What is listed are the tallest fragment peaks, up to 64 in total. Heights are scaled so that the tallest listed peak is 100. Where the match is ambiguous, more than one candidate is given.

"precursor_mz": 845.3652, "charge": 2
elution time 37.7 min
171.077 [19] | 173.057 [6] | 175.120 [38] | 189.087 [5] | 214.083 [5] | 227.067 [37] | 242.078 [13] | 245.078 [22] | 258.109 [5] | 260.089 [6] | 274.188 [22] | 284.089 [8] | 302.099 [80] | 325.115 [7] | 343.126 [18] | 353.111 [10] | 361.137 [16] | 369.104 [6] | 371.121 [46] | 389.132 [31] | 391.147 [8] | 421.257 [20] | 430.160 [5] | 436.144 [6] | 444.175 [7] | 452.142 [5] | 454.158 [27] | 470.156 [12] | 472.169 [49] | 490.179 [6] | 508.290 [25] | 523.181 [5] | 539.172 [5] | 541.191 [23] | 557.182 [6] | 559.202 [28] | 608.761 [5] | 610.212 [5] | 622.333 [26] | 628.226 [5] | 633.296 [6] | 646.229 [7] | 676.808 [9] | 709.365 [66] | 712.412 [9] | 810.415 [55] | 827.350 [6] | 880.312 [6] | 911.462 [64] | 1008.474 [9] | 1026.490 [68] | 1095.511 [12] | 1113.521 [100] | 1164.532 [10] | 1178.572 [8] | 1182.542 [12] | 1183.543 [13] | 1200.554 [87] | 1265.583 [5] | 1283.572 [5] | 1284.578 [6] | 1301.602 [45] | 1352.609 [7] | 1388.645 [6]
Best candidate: (+42.01)-SDGSTSSDTTSNSFVR, very strong, 99%
Modifications: acetylation on the N-terminus; Molecular formula: C66H104N20O32; Theoretical neutral mass: 1688.7126 Da; Mass error: +1.9 ppm; Explained intensity: 82%; Bonds covered: 14 of 15; Measured neutral mass: 1688.716 Da; Order taken from the database: S1-D2
Marked peaks:
  171.08 internal-ST-H2O
  173.06 internal-DG
  175.12 y(1)
  189.09 internal-ST
  227.07 b(2)-H2O
  242.08 internal-DGS-H2O
  245.08 b(2)
  260.09 internal-DGS
  274.19 y(2)
  284.09 b(3)-H2O
  302.10 b(3)
  361.14 a(4)
  371.12 b(4)-H2O
  389.13 b(4)
  391.15 internal-TSSD
  421.26 y(3)
  472.17 b(5)-H2O
  490.18 b(5)
  508.29 y(4)
  559.20 b(6)-H2O
  622.33 y(5)
  646.23 b(7)-H2O
  709.37 y(6)
  810.42 y(7)
  880.31 b(9)
  911.46 y(8)
  1008.47 y(9)-H2O
  1026.49 y(9)
  1095.51 y(10)-H2O
  1113.52 y(10)
  1182.54 y(11)-H2O
  1183.54 y(11)-H2O isotope
  1200.55 y(11)
  1284.58 y(12)-NH3
  1301.60 y(12)
  1388.65 y(13)

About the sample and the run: The biological material was derived from Homo sapiens. Protease for the digest: trypsin. Fragmentation was carried out by HCD.